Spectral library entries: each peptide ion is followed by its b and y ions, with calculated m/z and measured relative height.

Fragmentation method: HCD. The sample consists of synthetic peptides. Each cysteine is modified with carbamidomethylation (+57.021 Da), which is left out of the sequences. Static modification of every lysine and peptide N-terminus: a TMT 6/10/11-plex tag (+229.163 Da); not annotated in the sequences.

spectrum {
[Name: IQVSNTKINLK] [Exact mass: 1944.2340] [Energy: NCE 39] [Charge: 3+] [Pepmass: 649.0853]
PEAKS
872.5039:10 b6
802.0008:50 y10^2+
785.4901:10 b10^2+
771.4562:20 b5
737.9715:25 y9^2+
728.9481:35 b9^2+
716.4868:40 y4
688.4373:40 y8^2+
671.9266:20 b8^2+
657.4133:20 b4
644.9213:15 y7^2+
615.3845:50 b7^2+
603.4027:75 y3
587.8998:15 y6^2+
570.3813:35 b3
537.3760:15 y5^2+
489.3598:40 y2
471.3128:90 b2
376.2757:85 y1
343.2543:100 b1
}

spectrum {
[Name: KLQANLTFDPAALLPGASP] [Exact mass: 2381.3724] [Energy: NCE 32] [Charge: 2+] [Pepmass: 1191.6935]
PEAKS
1489.8779:22 b9
1374.8510:7 b8
1227.7825:6 b7
1126.7349:5 b6
978.0901:14 b14^2+
921.5481:57 b13^2+
899.6078:4 b4
865.0061:100 b12^2+
829.4875:40 b11^2+
793.9689:8 b10^2+
745.4426:94 b9^2+
587.4281:3 b1
541.2980:9 y6
428.2140:44 y5
203.1026:3 y2
116.0706:1 y1
}

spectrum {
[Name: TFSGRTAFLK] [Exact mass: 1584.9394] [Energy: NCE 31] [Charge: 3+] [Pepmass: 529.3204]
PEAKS
808.5130:50 y5
707.4653:33 y4
636.4282:67 y3
628.3716:42 y9^2+
622.3398:17 b4
605.8427:17 b9^2+
565.3184:17 b3
554.8375:8 y8^2+
549.3007:8 b8^2+
489.3598:92 y2
478.2863:17 b2
475.7665:8 b7^2+
440.2479:17 b6^2+
389.7241:83 b5^2+
376.2757:100 y1
331.2179:25 b1
}

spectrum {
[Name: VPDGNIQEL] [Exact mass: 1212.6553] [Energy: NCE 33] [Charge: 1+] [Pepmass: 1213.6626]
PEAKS
1082.5680:16 b8
953.5254:20 b7
885.4312:44 y8
825.4668:24 b6
712.3827:43 b5
598.3398:7 b4
541.3184:66 b3
426.2914:3 b2
389.2031:4 y3
329.2386:100 b1
132.1019:1 y1
}